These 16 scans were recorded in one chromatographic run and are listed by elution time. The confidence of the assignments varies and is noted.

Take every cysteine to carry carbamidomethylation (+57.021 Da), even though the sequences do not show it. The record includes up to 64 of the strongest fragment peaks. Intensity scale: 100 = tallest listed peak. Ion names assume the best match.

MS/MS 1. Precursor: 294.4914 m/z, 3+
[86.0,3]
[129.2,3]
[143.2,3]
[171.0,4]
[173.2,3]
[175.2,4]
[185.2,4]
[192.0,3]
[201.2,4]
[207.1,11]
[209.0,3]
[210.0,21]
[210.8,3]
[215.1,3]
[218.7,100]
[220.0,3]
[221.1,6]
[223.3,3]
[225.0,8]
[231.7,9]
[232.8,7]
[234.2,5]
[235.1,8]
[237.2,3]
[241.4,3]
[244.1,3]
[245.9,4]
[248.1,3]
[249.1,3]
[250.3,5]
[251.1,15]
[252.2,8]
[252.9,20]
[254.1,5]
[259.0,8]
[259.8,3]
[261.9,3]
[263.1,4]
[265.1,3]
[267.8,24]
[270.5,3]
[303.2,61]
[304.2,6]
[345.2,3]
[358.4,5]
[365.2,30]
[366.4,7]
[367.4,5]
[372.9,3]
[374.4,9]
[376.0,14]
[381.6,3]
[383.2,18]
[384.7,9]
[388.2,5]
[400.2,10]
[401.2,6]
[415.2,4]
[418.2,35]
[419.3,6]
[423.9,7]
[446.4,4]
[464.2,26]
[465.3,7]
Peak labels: y2 (303.2), y3 (418.2), y6++ (384.7), b2 (251.1), b3 (365.2), b4 (464.2), y3-H2O (400.2), b3 isotope (366.4), y3 isotope (419.3), b4 isotope (465.3)
Suggested sequence: IHNVDQR (99%)
Mods: none; Calculated mass: 880.4515 Da; Cleavages seen: 5 of 6; Organism: Homo sapiens; Precursor neutral mass: 880.452 Da

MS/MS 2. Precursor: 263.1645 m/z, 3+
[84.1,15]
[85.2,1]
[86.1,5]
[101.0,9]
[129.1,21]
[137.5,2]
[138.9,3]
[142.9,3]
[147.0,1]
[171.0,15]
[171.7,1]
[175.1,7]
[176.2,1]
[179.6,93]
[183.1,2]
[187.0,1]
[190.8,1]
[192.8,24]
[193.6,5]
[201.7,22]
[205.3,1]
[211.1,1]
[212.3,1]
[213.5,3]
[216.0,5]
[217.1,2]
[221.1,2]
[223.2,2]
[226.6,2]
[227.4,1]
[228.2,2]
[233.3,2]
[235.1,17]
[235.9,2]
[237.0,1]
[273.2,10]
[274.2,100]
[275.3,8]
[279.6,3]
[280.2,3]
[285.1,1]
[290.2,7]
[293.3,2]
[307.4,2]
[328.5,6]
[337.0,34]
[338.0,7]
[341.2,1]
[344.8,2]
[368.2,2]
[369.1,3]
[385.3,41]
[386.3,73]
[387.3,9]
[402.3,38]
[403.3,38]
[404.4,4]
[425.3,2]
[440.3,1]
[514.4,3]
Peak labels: y1 (175.1), y2 (274.2), y3 (402.3), y3++ (201.7), b2 (216.0), b3 (273.2), b4 (386.3), b5 (514.4), y3-NH3 (385.3), b4-H2O (368.2), a1 (101.0), imm. L/I (86.1), b4 isotope (387.3)
Suggested sequence: KSGIQVR (99%)
Mods: none; Calculated mass: 786.4712 Da; Cleavages seen: 5 of 6; Organism: Bos taurus; Precursor neutral mass: 786.472 Da

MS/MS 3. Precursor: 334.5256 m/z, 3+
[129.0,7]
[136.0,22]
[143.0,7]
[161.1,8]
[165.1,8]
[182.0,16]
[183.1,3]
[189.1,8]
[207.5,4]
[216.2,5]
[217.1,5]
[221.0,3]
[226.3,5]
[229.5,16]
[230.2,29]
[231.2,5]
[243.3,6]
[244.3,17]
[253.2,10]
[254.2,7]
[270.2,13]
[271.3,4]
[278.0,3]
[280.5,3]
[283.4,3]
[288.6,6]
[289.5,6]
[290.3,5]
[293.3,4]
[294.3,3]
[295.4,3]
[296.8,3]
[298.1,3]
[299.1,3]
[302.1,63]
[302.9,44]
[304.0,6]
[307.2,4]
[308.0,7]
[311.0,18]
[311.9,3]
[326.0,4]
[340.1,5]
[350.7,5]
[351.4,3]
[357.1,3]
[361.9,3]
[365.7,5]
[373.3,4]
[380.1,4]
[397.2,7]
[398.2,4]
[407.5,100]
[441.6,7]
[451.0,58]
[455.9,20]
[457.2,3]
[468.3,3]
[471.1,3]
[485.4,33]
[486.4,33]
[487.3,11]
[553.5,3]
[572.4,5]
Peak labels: y2 (244.3), y4++ (229.5), y5 (572.4), y7++ (407.5), y8++ (451.0), b2 (189.1), b3 (302.1)
Suggested sequence: TSLKDNVPK (99%)
Mods: none; Calculated mass: 1000.5553 Da; Cleavages seen: 6 of 8; Organism: Homo sapiens; Precursor neutral mass: 1000.555 Da

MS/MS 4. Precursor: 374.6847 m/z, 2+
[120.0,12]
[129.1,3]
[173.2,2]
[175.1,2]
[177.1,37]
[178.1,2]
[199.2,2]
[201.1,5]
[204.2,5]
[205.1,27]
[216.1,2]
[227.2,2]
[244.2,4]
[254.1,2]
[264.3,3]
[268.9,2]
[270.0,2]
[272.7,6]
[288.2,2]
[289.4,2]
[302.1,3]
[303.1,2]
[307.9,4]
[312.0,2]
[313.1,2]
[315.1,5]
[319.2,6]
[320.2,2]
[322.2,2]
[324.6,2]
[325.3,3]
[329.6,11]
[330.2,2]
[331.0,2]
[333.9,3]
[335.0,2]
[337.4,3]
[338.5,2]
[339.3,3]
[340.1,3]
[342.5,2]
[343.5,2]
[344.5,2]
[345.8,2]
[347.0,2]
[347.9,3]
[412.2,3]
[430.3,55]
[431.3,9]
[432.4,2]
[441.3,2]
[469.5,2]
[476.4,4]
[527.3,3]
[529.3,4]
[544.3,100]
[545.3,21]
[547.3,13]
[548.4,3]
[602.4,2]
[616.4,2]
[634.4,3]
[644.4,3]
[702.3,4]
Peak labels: y2 (204.2), y4 (430.3), y5 (544.3), b2 (205.1), b3 (319.2), b5 (545.3), b6 (602.4), y1-H2O (129.1), y3-H2O (315.1), y4-H2O (412.2), b3-NH3 (302.1), a2 (177.1), imm. F (120.0), y4 isotope (431.3)
Suggested sequence: GFNPEGK (99%)
Mods: none; Calculated mass: 747.3552 Da; Cleavages seen: 4 of 6; Organism: Homo sapiens; Precursor neutral mass: 747.355 Da

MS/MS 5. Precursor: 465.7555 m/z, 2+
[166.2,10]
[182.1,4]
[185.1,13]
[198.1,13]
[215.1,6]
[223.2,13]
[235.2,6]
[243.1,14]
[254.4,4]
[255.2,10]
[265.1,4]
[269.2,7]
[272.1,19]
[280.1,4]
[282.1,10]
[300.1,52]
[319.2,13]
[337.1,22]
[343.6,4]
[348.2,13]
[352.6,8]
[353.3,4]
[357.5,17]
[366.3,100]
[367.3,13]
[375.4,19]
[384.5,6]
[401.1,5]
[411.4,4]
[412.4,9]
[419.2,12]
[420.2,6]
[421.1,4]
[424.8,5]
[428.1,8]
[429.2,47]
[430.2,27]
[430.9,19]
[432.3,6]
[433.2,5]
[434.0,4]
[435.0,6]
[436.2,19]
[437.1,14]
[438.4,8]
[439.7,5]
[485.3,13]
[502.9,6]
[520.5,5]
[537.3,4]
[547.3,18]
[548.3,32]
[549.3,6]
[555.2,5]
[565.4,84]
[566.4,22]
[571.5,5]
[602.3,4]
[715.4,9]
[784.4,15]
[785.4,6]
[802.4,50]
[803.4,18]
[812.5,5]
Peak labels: y1 (182.1), y2 (269.2), y3 (366.3), y5 (602.3), y6 (715.4), y7 (802.4), b5 (565.4), b7++ (375.4), y3-H2O (348.2), y7-H2O (784.4), b2-H2O (198.1), b5-H2O (547.3), b5-NH3 (548.3), a5 (537.3), y3 isotope (367.3), b5-NH3 isotope (549.3), b5 isotope (566.4), y7-H2O isotope (785.4), y7 isotope (803.4)
Suggested sequence: KSIVHPSY (99%)
Mods: none; Calculated mass: 929.4971 Da; Cleavages seen: 6 of 7; Organism: Bos taurus; Precursor neutral mass: 929.496 Da

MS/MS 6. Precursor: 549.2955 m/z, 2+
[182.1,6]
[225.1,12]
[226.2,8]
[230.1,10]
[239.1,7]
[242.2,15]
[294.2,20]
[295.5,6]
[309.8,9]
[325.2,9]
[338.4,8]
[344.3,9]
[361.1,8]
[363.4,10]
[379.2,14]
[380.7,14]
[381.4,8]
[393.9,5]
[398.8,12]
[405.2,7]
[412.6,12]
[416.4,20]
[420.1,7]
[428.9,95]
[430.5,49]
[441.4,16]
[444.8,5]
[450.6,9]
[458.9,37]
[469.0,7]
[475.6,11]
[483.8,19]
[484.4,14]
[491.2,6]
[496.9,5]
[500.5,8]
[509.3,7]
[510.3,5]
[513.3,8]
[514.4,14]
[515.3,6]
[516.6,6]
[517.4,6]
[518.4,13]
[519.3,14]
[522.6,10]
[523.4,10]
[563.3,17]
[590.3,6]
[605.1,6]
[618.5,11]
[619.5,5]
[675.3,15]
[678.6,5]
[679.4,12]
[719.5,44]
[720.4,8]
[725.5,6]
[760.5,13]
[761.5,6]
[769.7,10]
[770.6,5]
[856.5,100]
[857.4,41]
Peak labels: y1 (182.1), y2 (239.1), y5 (563.3), y6 (719.5), y7 (856.5), y7++ (428.9), b2 (242.2), b3 (379.2), b6 (760.5), b7++ (430.5), b8++ (458.9), b2-NH3 (225.1), b3-H2O (361.1), y6 isotope (720.4), b6 isotope (761.5), y7 isotope (857.4)
Suggested sequence: LQHRPQVGY (99%)
Mods: none; Calculated mass: 1096.5778 Da; Cleavages seen: 6 of 8; Precursor neutral mass: 1096.576 Da

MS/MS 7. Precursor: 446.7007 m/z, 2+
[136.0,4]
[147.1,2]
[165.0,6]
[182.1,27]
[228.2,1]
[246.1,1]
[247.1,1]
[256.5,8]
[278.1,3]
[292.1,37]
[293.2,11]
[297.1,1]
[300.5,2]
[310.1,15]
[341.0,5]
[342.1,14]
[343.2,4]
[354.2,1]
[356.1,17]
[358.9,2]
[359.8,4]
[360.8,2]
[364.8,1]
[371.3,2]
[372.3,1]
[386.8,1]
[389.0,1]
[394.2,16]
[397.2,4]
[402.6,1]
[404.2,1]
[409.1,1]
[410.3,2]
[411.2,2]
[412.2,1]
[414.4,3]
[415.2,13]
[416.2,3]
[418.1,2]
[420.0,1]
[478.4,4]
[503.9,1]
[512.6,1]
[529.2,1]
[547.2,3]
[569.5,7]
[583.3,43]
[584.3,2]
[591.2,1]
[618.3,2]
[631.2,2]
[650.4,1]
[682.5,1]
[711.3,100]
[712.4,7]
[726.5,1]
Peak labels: y1 (182.1), y2 (310.1), y4 (478.4), b3 (415.2), b5 (583.3), b6 (711.3), b6++ (356.1), b3-H2O (397.2), y2-H2O or b5++ (292.1), imm. Y (136.0), b3 isotope (416.2), b5 isotope (584.3), b6 isotope (712.4)
Suggested sequence: HYNPAQY (95%)
Mods: none; Calculated mass: 891.3875 Da; Cleavages seen: 3 of 6; Organism: Homo sapiens; Precursor neutral mass: 891.387 Da

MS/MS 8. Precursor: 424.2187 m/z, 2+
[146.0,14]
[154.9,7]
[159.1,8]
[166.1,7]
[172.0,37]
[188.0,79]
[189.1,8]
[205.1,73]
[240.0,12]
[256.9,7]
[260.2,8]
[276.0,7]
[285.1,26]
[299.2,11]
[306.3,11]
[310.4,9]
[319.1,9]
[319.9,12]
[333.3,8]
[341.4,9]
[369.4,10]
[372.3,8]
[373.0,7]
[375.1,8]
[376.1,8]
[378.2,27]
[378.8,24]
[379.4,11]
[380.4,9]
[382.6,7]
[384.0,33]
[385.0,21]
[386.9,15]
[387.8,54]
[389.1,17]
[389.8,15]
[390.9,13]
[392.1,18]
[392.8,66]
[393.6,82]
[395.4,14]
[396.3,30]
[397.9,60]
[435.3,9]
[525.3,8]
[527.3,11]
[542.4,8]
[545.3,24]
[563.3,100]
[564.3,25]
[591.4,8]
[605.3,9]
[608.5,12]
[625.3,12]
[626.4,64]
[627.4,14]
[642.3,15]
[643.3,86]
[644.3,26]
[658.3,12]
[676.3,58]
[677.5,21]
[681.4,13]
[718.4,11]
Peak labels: y1 (205.1), y3 (435.3), y4 (563.3), y5 (676.3), b2 (172.0), b3 (285.1), b5 (542.4), b6 (643.3), b2-NH3 (154.9), b5-NH3 (525.3), b6-H2O (625.3), imm. W (159.1), y4 isotope (564.3), b6 isotope (644.3), y5 isotope (677.5)
Suggested sequence: GNLKETW (99%)
Mods: none; Calculated mass: 846.4236 Da; Cleavages seen: 5 of 6; Organism: Homo sapiens; Precursor neutral mass: 846.423 Da

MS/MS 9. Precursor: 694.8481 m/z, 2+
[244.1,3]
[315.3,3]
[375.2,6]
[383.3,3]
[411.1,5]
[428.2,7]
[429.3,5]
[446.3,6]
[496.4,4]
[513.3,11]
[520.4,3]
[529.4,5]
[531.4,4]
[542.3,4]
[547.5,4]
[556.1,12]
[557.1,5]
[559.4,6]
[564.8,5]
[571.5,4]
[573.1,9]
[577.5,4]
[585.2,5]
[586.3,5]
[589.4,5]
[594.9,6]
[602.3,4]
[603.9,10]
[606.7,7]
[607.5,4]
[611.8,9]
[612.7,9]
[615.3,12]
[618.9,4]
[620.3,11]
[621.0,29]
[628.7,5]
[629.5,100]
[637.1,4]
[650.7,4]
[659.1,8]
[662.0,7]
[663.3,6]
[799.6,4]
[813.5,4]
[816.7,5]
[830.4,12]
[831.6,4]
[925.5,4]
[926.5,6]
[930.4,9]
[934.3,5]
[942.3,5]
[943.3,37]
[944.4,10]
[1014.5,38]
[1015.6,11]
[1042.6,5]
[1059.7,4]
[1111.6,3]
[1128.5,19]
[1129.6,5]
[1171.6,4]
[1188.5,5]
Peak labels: y3 (375.2), y4 (446.3), y5 (559.4), y8 (930.4), y10 (1188.5), b5 (573.1), b7 (830.4), b8 (943.3), b9 (1014.5), b10 (1128.5), b11++ (629.5), y4-H2O (428.2), y5-NH3 (542.3), y10-NH3 (1171.6), b5-NH3 (556.1), b8-H2O (925.5), b8-NH3 (926.5), b10-NH3 (1111.6), b5-NH3 isotope (557.1), b7 isotope (831.6), b8 isotope (944.4), b9 isotope (1015.6), b10 isotope (1129.6)
Suggested sequence: VTEENKELANEL (99%)
Mods: none; Calculated mass: 1387.6831 Da; Cleavages seen: 8 of 11; Organism: Homo sapiens; Precursor neutral mass: 1387.682 Da

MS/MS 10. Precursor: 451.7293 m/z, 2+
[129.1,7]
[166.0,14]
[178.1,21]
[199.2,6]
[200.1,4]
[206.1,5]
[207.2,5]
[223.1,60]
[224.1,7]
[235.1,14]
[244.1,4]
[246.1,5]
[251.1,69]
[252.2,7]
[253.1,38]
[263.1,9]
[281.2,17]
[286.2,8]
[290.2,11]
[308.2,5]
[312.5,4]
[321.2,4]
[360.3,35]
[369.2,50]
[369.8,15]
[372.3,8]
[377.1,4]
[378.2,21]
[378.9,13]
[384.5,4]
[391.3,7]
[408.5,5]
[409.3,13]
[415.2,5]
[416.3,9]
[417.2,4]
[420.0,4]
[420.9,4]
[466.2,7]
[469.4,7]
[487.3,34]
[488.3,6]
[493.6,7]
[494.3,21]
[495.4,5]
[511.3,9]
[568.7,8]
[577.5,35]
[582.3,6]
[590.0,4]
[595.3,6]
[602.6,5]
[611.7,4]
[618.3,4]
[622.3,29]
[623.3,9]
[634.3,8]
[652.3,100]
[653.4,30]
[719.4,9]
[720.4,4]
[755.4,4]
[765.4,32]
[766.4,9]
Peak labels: y1 (166.0), y2 (281.2), y3 (409.3), y4 (595.3), y5 (652.3), y6 (765.4), b2 (251.1), b3 (308.2), b4 (494.3), b5 (622.3), b6++ (369.2), y2-H2O (263.1), y3-H2O (391.3), y5-H2O (634.3), b3-H2O (290.2), b6-H2O (719.4), a2 (223.1), b4 isotope (495.4), b5 isotope (623.3), y5 isotope (653.4), y6 isotope (766.4)
Suggested sequence: HIGWKDF (99%)
Mods: none; Calculated mass: 901.4446 Da; Cleavages seen: 6 of 6; Organism: Homo sapiens; Precursor neutral mass: 901.444 Da

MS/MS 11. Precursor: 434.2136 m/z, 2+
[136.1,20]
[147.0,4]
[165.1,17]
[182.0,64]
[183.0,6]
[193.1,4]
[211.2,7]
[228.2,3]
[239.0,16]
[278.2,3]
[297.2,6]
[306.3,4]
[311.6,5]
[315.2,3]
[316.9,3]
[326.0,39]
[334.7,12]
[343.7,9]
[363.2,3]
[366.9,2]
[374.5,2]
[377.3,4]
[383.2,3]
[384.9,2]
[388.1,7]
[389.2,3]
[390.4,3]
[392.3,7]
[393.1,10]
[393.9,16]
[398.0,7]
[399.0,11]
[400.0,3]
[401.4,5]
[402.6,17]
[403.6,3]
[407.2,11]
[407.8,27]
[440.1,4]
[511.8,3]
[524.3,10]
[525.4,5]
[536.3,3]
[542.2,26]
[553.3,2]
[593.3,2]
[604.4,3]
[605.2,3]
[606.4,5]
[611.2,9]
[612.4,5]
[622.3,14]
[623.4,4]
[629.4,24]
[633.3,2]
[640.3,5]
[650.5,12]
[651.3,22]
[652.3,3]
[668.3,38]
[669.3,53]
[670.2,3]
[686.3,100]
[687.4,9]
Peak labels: y1 (182.0), y2 (239.0), y3 (326.0), y4 (440.1), y6 (640.3), b2 (228.2), b3 (315.2), b5 (542.2), b6 (629.4), b7 (686.3), y6-H2O (622.3), b5-H2O (524.3), b6-H2O (611.2), b7-H2O (668.3), b7-NH3 (669.3), imm. Y (136.1), y6-H2O isotope (623.4), b7-NH3 isotope (670.2), b7 isotope (687.4)
Suggested sequence: QVSLNSGY (99%)
Mods: none; Calculated mass: 866.4134 Da; Cleavages seen: 6 of 7; Precursor neutral mass: 866.413 Da

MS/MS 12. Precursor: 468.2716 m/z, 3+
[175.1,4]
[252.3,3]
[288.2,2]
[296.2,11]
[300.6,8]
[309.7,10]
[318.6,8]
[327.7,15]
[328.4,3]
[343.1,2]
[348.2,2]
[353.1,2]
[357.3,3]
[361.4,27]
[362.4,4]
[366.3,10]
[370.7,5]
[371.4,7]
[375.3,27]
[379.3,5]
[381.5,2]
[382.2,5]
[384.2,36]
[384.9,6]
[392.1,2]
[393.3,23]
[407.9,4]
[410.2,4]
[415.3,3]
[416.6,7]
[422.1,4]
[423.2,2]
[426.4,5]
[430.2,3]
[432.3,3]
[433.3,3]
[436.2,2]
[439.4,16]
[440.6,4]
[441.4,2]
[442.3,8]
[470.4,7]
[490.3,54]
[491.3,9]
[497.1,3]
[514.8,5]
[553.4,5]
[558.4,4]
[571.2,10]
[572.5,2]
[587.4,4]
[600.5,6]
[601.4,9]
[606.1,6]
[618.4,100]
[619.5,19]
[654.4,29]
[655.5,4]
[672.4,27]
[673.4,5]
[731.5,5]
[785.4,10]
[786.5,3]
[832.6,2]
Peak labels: y1 (175.1), y2 (288.2), y3 (375.3), y4 (490.3), y5 (618.4), y5++ (309.7), y6 (731.5), y6++ (366.3), y7 (832.6), b3 (371.4), b4 (470.4), b5 (571.2), b6 (672.4), b7 (785.4), b7++ (393.3), b10++ (558.4), y5-NH3 (601.4), b5-H2O (553.4), b6-H2O (654.4), b6-H2O++ (327.7), b7-H2O++ (384.2), y4 isotope (491.3), y5 isotope (619.5), b6-H2O isotope (655.5), b6 isotope (673.4), b7 isotope (786.5)
Suggested sequence: RTIVTTLQDSIR (99%)
Mods: none; Calculated mass: 1401.7940 Da; Cleavages seen: 9 of 11; Organism: Homo sapiens; Precursor neutral mass: 1401.793 Da

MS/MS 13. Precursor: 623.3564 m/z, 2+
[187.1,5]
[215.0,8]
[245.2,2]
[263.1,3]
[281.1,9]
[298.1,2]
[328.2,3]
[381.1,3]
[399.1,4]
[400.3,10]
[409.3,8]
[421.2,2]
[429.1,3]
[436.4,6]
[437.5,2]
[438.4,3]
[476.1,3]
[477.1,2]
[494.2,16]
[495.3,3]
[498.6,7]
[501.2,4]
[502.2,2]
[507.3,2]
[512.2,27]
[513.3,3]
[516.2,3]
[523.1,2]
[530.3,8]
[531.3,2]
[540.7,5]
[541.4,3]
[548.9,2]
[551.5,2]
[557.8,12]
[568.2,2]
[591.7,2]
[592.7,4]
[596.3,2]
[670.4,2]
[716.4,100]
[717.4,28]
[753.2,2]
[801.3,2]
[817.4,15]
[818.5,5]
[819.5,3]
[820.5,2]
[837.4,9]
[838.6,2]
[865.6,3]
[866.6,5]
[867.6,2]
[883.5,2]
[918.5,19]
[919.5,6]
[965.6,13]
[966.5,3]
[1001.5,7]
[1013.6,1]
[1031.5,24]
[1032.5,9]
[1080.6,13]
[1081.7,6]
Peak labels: y2 (281.1), y6 (716.4), y7 (817.4), y8 (918.5), y9 (1031.5), y9++ (516.2), b2 (215.0), b3 (328.2), b4 (429.1), b5 (530.3), b8 (837.4), b9 (965.6), b10 (1080.6), y2-H2O (263.1), y7-H2O++ (400.3), b5-H2O (512.2), a2 (187.1), y3 or y7++ (409.3), b5-H2O isotope (513.3), b5 isotope (531.3), y6 isotope (717.4), y7 isotope (818.5), b8 isotope (838.6), y8 isotope (919.5), b9 isotope (966.5), y9 isotope (1032.5), b10 isotope (1081.7)
Suggested sequence: TIITTPPLKDF (99%)
Mods: none; Calculated mass: 1244.7016 Da; Cleavages seen: 7 of 10; Organism: Homo sapiens; Precursor neutral mass: 1244.698 Da

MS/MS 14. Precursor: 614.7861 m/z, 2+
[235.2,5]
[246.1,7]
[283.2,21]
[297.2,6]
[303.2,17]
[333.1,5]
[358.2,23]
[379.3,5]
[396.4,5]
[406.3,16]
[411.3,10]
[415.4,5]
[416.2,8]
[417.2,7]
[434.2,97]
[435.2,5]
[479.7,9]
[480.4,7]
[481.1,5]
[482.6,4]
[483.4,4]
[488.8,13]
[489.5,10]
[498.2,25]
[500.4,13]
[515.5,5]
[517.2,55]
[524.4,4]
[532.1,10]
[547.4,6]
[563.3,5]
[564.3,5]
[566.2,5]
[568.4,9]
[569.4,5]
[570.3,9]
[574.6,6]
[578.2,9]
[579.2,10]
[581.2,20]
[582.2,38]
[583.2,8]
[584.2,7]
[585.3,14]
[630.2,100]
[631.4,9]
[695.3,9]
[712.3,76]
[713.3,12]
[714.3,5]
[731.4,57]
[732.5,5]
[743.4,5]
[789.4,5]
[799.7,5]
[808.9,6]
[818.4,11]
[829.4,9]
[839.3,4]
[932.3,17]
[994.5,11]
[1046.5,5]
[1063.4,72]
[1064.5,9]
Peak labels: y2 (297.2), y3 (411.3), y4 (498.2), y6 (712.3), y9 (994.5), b2 (235.2), b5 (517.2), b6 (630.2), b7 (731.4), b8 (818.4), b9 (932.3), b10 (1063.4), y4-NH3 (481.1), y5-H2O (581.2), y5-NH3 (582.2), y6-NH3 (695.3), b10-NH3 (1046.5), y5-NH3 isotope (583.2), b6 isotope (631.4), b7 isotope (732.5), b10 isotope (1064.5)
Suggested sequence: AYPGQITSNMF (99%)
Mods: none; Calculated mass: 1227.5594 Da; Cleavages seen: 7 of 10; Organism: Bos taurus; Precursor neutral mass: 1227.558 Da

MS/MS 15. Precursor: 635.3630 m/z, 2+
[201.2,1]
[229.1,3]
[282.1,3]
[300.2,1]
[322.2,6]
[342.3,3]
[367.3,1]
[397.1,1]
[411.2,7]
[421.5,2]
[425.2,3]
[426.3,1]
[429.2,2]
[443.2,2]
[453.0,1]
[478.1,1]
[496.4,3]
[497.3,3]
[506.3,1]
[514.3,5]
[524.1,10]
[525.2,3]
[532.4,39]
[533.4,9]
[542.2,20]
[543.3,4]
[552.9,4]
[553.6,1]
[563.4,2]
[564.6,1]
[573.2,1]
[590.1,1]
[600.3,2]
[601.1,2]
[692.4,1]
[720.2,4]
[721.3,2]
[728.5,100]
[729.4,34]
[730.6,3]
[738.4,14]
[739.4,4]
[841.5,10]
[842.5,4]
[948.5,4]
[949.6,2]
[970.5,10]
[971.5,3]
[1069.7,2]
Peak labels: y2 (322.2), y4 (532.4), y6 (728.5), y7 (841.5), y8 (970.5), b4 (429.2), b5 (542.2), b7 (738.4), b9 (948.5), b10++ (552.9), b3-H2O (282.1), b4-H2O (411.2), b5-H2O (524.1), b7-H2O (720.2), b5-H2O isotope (525.2), y4 isotope (533.4), b5 isotope (543.3), b7-H2O isotope (721.3), y6 isotope (729.4), b7 isotope (739.4), y7 isotope (842.5), b9 isotope (949.6), y8 isotope (971.5)
Suggested sequence: EAVELPVPIRF (99%)
Mods: none; Calculated mass: 1268.7129 Da; Cleavages seen: 6 of 10; Organism: Homo sapiens; Precursor neutral mass: 1268.711 Da

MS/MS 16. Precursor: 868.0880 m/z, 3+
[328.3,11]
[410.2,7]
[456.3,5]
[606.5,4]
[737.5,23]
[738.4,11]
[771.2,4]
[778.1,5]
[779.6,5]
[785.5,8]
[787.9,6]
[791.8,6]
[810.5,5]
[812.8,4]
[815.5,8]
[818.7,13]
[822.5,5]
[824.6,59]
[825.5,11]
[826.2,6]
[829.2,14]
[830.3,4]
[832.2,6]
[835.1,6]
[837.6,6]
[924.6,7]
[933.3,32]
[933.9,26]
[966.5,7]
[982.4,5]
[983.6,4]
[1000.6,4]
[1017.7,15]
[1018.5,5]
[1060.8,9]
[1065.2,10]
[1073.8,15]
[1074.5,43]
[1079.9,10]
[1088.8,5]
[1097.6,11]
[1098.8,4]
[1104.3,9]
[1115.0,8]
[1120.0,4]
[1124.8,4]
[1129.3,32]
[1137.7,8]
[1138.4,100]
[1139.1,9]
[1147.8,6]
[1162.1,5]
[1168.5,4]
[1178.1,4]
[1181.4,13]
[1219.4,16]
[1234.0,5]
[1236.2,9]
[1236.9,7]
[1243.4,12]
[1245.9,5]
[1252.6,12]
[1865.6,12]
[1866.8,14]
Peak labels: y8 (933.3), y21++ (1236.9), b9 (1138.4), b14++ (835.1), b20++ (1178.1)
Suggested sequence: KYNRQSM[Oxidation]TLSSEVQIPDFDVDL at M+1 (40%)
Precursor neutral mass: 2601.242 Da (M+1 peak)

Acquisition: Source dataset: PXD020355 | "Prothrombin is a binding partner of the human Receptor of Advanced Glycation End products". Source organism: Homo sapiens. The study searched for new binding partners of the receptor for advanced glycation end products (RAGE) in human plasma. It used pull-down assays with the RAGE ectodomain, separated the bound proteins by SDS-PAGE, and identified excised gel bands by LC-MS/MS. Each run is one gel spot or band from a pull-down experiment. Recorded for this sample: material: plasma; extract: pull-down eluate, SDS-PAGE gel band, trypsin and chymotrypsin in-gel digest; fraction: gel spot 35. Digestion of the proteins employed chymotrypsin. Fragmentation by CID; spectra measured on LTQ Orbitrap. Fragment tolerance: 0.5 m/z.